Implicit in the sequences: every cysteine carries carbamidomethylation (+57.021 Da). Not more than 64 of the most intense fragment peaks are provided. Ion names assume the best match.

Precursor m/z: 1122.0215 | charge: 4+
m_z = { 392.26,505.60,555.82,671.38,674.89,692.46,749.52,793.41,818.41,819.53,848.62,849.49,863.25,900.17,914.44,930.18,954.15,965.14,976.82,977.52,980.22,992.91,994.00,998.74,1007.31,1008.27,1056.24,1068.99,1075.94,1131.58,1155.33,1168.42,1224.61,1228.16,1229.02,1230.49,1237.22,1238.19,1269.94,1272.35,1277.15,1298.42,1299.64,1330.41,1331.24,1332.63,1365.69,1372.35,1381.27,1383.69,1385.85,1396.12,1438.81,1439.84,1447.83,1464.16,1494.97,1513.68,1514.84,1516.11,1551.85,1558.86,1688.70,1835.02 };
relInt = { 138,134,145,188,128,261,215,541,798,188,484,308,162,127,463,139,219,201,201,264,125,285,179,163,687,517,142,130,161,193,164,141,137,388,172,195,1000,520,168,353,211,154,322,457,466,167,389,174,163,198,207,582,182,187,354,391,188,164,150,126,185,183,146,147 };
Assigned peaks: 392.26 is y4, 793.41 is y7 +HYT, 555.82 is y10(2+) +TTD, 1383.69 is y12 +CL, 692.46 is y12(2+), 1237.22 is y22(2+), 1330.41 is y23(2+) +W, 1464.16 is y25(2+) +HM, 976.82 is y25(3+), 1272.35 is y33(3+), 671.38 is b6, 818.41 is b7 +F, 1558.86 is b14, 848.62 is b15(2+) +H, 914.44 is b16(2+) +M, 1007.31 is b17(2+) +W, 1228.16 is b21(2+), 1551.85 is b27(2+), 1688.70 is b29(2+) +CL, 819.53 is b7 M+1
Candidates: {"RDTANLFPQTSLTLHMWPDTEGTFNVECLTTDHYTGGMK": 0.90}
Precursor error: +1.3 ppm
Share of listed intensity explained: 43%
Cleavages seen: 11 of 38
Protein: Ceruloplasmin (CP, P00450)
Protein positions: 672-710
Protein's organism: Homo sapiens
Order not shown by the fragments: R1-L6, P8-L14, P18-E21, G22-E27, C28-L29, T30-D32, H33-T35, G36-K39

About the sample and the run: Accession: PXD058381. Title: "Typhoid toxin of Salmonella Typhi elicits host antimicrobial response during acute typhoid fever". Sample species: Homo sapiens. Conditions of this sample: material: blood plasma, immunodepleted of 14 abundant proteins. Proteolysis was carried out with trypsin. Spectra were acquired by CID fragmentation; the instrument was LTQ Orbitrap Elite. Low-resolution MS/MS; allow 0.5 m/z on fragment masses.